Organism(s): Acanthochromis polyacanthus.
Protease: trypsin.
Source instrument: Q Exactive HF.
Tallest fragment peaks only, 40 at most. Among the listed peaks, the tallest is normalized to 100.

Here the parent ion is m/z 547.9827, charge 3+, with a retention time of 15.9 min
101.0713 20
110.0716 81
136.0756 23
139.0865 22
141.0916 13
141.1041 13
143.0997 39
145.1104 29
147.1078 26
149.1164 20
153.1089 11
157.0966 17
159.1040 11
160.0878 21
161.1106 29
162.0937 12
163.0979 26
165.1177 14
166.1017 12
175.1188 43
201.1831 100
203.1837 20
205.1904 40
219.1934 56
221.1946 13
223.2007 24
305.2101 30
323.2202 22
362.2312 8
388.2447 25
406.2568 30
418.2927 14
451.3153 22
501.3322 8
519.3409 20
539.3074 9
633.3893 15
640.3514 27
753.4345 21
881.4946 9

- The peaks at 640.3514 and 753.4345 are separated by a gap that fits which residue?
  Peak-to-peak difference 113.0831; matches leucine or isoleucine (L/I), residue mass 113.0841.

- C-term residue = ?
  R, that is, arginine.

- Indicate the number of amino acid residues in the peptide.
  Peptide length = 11 residues.

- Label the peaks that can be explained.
  175.1188  y1
539.3074  y4
640.3514  y5
753.4345  y6
881.4946  y7
406.2568  b1
519.3409  b2
633.3893  b3
501.3322  b2-H2O
101.0713  imm(Q)
110.0716  imm(H)
305.2101  whole tag

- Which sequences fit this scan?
  (itraq8)-TLNQQLTNHIR
Conf.: 0.99